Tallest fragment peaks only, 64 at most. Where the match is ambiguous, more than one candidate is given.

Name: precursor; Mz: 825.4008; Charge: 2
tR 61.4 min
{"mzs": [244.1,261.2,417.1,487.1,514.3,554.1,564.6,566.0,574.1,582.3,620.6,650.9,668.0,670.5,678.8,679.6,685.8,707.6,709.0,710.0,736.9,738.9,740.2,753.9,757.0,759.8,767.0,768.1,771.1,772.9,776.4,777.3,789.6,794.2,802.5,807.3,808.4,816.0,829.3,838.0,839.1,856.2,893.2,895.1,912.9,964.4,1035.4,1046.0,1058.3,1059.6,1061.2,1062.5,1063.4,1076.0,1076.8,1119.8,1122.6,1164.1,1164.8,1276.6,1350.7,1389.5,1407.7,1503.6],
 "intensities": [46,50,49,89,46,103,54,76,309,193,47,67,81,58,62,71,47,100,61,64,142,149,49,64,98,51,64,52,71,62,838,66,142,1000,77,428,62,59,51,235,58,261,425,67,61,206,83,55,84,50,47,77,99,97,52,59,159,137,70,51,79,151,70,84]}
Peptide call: GGQGC(nem)SAAVGYSILNK (secure)
Mods: N-ethylmaleimide on C5 | Elemental formula: C70H112N20O24S | Calculated mass: 1648.7879 Da | Cleavages seen: 11 of 15 | Observed mass: 1648.787 Da | Order taken from the database: G1-Q3, G4-C5, G10-Y11
Peak labels:
261.2: y2
487.1: y4
574.1: y5
668.0: b7-H2O
738.9: b8-H2O
740.2: b8-NH3
757.0: b8
776.4: y7-H2O
794.2: y7
838.0: b9-H2O
856.2: b9
893.2: y8
895.1: b10-H2O
964.4: y9
1035.4: y10
1058.3: b11-H2O
1122.6: y11
1276.6: b13
1389.5: b14
1407.7: y13
1503.6: b15

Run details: Protease: trypsin. Instrument and fragmentation method: Orbitrap Fusion Lumos, CID. Fragment m/z values are accurate only to about 0.5.